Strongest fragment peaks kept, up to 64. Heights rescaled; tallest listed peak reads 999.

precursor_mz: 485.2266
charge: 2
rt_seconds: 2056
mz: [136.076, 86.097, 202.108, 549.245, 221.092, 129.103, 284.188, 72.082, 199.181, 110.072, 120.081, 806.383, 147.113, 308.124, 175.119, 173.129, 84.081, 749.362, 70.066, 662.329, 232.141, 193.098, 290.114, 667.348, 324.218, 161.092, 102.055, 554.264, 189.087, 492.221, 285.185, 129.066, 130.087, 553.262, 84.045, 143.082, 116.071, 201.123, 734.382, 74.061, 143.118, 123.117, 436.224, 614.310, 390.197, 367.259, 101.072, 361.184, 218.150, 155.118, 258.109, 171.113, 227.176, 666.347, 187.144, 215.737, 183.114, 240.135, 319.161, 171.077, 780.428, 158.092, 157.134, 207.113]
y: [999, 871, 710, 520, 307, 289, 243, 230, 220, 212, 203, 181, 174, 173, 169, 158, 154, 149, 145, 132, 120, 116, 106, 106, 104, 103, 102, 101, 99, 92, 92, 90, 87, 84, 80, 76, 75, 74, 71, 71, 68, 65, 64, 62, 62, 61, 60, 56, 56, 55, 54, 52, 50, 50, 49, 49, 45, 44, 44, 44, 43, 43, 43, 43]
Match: YGSLGMEGR, probability 0.99
Molecular formula: C40H64N12O14S; Calculated mass: 968.4386 Da; Share of listed intensity explained: 49%; Bond coverage: 8 of 8; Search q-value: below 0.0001
Assigned peaks:
175.119,y1
232.141,y2
361.184,y3
492.221,y4
549.245,y5
662.329,y6
749.362,y7
806.383,y8
221.092,b2
308.124,b3
158.092,y1-NH3
290.114,b3-H2O
193.098,a2
143.118,internal LG-CO
171.113,internal LG
173.129,internal SL-CO
183.114,internal SL-H2O
201.123,internal SL
84.045,immonium E-H2O
86.097,immonium L/I
102.055,immonium E
136.076,immonium Y
Probably co-isolated: STIIYAGDK (2+, m/z 484.26): y1 147.113, b2 189.087, y3 319.161, y4 390.197, y5 553.262, y6 666.347

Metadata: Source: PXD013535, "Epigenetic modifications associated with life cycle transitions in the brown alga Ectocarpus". The sample material stems from Ectocarpus siliculosus. Recorded for this sample: strain: Ec32; material: histones from isolated nuclei; extract: acid-extracted histones, SDS-PAGE gel band, protease digest. The proteins underwent trypsin digestion. Instrument used: Q Exactive HF-X. Fragmentation used: HCD.